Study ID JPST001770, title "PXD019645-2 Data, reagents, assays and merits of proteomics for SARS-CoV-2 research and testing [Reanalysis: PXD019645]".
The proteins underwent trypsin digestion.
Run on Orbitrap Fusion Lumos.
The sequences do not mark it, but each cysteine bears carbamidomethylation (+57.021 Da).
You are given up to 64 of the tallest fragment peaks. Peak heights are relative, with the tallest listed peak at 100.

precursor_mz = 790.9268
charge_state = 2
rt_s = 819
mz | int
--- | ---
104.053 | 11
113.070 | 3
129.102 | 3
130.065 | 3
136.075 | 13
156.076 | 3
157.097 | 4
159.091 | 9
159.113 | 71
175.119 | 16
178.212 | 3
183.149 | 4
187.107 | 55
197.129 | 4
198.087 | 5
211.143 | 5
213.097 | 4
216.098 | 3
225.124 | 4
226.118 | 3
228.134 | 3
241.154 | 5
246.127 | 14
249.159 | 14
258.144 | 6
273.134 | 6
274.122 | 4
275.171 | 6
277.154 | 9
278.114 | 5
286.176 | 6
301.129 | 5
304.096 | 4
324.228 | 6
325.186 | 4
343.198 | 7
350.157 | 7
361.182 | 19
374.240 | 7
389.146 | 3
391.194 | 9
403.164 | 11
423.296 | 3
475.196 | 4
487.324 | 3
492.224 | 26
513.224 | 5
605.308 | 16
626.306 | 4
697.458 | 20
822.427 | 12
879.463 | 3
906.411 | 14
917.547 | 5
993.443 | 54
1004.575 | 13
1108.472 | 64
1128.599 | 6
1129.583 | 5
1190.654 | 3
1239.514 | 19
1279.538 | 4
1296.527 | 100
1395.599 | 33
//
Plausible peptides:
  IYNWSGYPLLVQK [0.90]
PTMs: none | Elemental formula: C77H113N17O19 | Calculated mass: 1579.8399 Da | Error: -0.5 ppm | Explained intensity: 15% | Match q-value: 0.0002 | Neutral mass: 1579.839 Da
Peak assignments:
- y6, 697.458
- a2, 249.159
- y9, 1004.575
- imm Y, 136.075
- imm W, 159.091
- b2, 277.154
- b3, 391.194
- y3, 374.240
- y2-17, 258.144
- y2, 275.171
- y8, 917.547
- y1-18, 129.102
- y4, 487.324
- y10, 1190.654